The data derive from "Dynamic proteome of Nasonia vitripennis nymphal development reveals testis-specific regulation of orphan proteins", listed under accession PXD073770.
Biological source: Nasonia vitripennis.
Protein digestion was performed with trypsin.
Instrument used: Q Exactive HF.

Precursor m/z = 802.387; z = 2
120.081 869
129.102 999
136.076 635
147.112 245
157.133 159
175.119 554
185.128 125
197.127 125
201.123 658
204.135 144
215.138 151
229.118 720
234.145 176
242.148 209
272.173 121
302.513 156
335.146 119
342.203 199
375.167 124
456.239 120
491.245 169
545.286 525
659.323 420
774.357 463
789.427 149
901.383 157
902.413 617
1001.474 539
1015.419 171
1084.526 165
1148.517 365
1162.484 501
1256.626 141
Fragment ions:
* 902.41 = y7
* 175.12 = y1
* 1001.47 = y8
* 545.29 = y4
* 774.36 = y6
* 659.32 = y5
* 1148.52 = y9
* 375.17 = QM(ox)V internal
* 456.24 = b4
* 335.15 = y2
Candidates: {"VDLQM(ox)VQDNPLC(cam)R": "high, 90%"}
Chemical formula: C65H110N20O23S2; Explained intensity: 35%; Backbone bonds with an ion: 8 of 12; Protein's organism: Nasonia vitripennis; Measured neutral mass: 1602.759 Da; Order not fixed by the main ion series: V1-Q4, P10-L11
Looks chimeric with: EVLVFNSYC(cam)EQSK (2+), giving y1 147.11, b2 229.12, y2 234.15, b3 342.20, y4 491.25, y8 1015.42, y9 1162.48